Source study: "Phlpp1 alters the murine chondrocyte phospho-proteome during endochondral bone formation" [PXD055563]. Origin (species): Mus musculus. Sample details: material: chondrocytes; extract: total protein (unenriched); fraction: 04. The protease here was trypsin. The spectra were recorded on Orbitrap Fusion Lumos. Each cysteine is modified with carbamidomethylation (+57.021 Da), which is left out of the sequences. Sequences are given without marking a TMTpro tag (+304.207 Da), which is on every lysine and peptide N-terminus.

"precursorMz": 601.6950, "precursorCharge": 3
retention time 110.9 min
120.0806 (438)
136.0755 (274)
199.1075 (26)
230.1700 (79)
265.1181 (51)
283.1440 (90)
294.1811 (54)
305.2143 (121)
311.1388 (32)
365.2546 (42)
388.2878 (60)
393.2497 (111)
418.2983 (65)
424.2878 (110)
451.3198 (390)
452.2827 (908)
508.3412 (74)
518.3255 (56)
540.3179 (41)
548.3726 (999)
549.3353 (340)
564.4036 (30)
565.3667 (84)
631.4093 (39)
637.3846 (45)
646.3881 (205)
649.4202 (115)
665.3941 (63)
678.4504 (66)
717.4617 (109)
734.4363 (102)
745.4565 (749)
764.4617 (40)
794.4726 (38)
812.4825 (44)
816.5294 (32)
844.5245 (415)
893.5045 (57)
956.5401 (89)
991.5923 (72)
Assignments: y1 +K (451.3198), y2 +P (548.3726), y3 +T (649.4202), y4 +Y (812.4825), b1 +F (452.2827), b2 +P (549.3353), b3 +P (646.3881), b4 +V (745.4565), b5 +V (844.5245), b6 +F (991.5923), y3-H2O (631.4093), y4-H2O (794.4726), a1 (424.2878), a4 (717.4617), a5 (816.5294), int(TP) (199.1075), int(YT) (265.1181), int(FY-CO) (283.1440), int(PPV) (294.1811), int(FY) (311.1388), int(PPVV) (393.2497), int(PPVVF) (540.3179), imm(F) (120.0806), imm(Y) (136.0755), intact tag (305.2143)
Possible identities:
#1 FPPVVFYTPK - confident, 99%
Elemental formula: C78[13C]14H137N13[15N]4O19
Theoretical neutral mass: 1802.0628 Da
Backbone bonds with an ion: 9 of 9
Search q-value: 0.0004
Source protein: Pre-mRNA-processing-splicing factor 8 (Prpf8, Q99PV0)
Residues: 1311-1320
Species: Mus musculus
Precursor neutral mass: 1802.063 Da